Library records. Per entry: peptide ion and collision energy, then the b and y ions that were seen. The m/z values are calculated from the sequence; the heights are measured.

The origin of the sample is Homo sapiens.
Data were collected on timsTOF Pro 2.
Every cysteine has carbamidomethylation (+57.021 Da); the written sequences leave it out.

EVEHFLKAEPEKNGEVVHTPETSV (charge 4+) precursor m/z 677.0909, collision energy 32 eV
229.118 1000 [b2]
306.166 267 [y3]
358.161 527 [b3]
435.222 55 [y8++]
477.756 376 [b8++]
532.261 151 [y5]
642.288 727 [b5]
719.372 333 [b12++]
755.372 624 [b6]
770.368 309 [y7]
776.394 563 [b13++]
811.905 345 [y15++]
876.426 158 [y16++]
883.467 297 [b7]
954.504 224 [b8]
968.494 436 [b17++]
968.505 485 [y9]
1037.024 467 [b18++]
1083.547 291 [b9]
1087.547 436 [b19++]
1200.595 182 [b21++]

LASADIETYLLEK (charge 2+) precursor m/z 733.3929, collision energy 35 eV
272.160 403 [b3]
276.155 614 [y2]
389.239 392 [y3]
458.225 432 [b5]
502.324 619 [y4]
571.309 193 [b6]
665.387 1000 [y5]
766.435 358 [y6]
801.399 324 [b8]
895.477 722 [y7]
964.462 273 [b9]
1008.561 284 [y8]
1123.588 222 [y9]
1194.625 205 [y10]
1281.657 312 [y11]
1352.694 261 [y12]

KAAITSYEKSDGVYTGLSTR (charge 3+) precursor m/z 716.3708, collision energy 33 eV
271.176 346 [b3]
363.199 363 [y3]
384.261 670 [b4]
476.283 520 [y4]
485.308 436 [b5]
533.304 547 [y5]
540.290 419 [b10++]
572.340 452 [b6]
597.804 302 [b11++]
626.314 413 [b12++]
634.352 721 [y6]
642.333 1000 [y12++]
675.849 598 [b13++]
706.854 357 [y13++]
735.404 212 [b7]
757.380 201 [b14++]
788.386 262 [y14++]
797.415 866 [y7]
831.902 291 [y15++]
864.446 631 [b8]
882.426 385 [y16++]
896.484 385 [y8]
938.968 235 [y17++]
953.505 765 [y9]
974.487 408 [y18++]
1010.005 625 [y19++]
1068.532 374 [y10]
1155.564 419 [y11]
1283.659 207 [y12]
1412.702 268 [y13]

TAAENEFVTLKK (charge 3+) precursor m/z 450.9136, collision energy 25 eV
244.129 508 [b3]
275.208 384 [y2]
373.172 243 [b4]
388.292 712 [y3]
487.215 237 [b5]
489.340 1000 [y4]
588.408 983 [y5]
589.824 475 [y10++]
616.257 706 [b6]
625.343 378 [y11++]
735.476 407 [y6]
864.519 407 [y7]
978.562 68 [y8]

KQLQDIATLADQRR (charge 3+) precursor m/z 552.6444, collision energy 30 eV
331.220 58 [y2]
370.245 70 [b3]
430.241 104 [y7++]
459.279 181 [y3]
465.759 78 [y8++]
498.303 66 [b4]
522.301 325 [y9++]
574.306 87 [y4]
579.815 186 [y10++]
613.330 110 [b5]
643.844 487 [y11++]
645.343 83 [y5]
663.357 98 [b12++]
700.386 1000 [y12++]
726.414 48 [b6]
741.407 39 [b13++]
758.427 87 [y6]
764.416 403 [y13++]
859.474 75 [y7]
898.499 39 [b8]
930.512 68 [y8]
1011.583 50 [b9]
1158.623 92 [y10]
1197.647 67 [b11]

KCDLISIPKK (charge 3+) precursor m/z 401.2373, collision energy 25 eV
275.208 139 [y2]
286.692 369 [y5++]
289.133 211 [b2]
372.261 637 [y3]
404.160 1000 [b3]
485.345 205 [y4]
517.244 685 [b4]
572.377 921 [y5]
630.328 312 [b5]
685.461 136 [y6]
717.360 170 [b6]

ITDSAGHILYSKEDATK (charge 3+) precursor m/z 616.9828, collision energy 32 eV
215.139 312 [b2]
319.198 386 [y3]
341.661 524 [b7++]
389.701 529 [y7++]
434.225 413 [y4]
471.232 381 [y8++]
563.267 540 [y5]
584.316 360 [y10++]
652.846 635 [y11++]
681.357 201 [y12++]
682.315 413 [b7]
691.362 169 [y6]
716.875 439 [y13++]
760.391 714 [y14++]
778.394 831 [y7]
795.400 222 [b8]
801.394 540 [b15++]
817.905 370 [y15++]
868.429 1000 [y16++]
941.457 460 [y8]
1054.542 233 [y9]
1158.579 95 [b11]
1167.626 243 [y10]
1304.684 111 [y11]
1432.743 270 [y13]

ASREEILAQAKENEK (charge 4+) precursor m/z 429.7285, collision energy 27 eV
276.155 109 [y2]
315.178 161 [b3]
390.198 219 [y3]
400.219 97 [b7++]
423.719 260 [y7++]
444.220 103 [b4]
459.238 193 [y8++]
519.241 185 [y4]
573.263 1000 [b5]
647.336 427 [y5]
686.347 268 [b6]
701.365 217 [y12++]
718.373 382 [y6]
779.415 117 [y13++]
799.431 137 [b7]
846.432 121 [y7]
870.468 68 [b8]
917.469 81 [y8]
998.527 121 [b9]
1030.553 72 [y9]

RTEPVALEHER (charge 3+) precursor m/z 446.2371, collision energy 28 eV
258.156 116 [b2]
304.162 197 [y2]
342.177 118 [y5++]
377.696 214 [y6++]
387.199 1000 [b3]
441.220 276 [y3]
484.251 250 [b4]
517.275 203 [b9++]
570.263 855 [y4]
583.320 309 [b5]
654.357 247 [b6]
683.347 228 [y5]
754.384 361 [y6]
853.453 81 [y7]
896.484 57 [b8]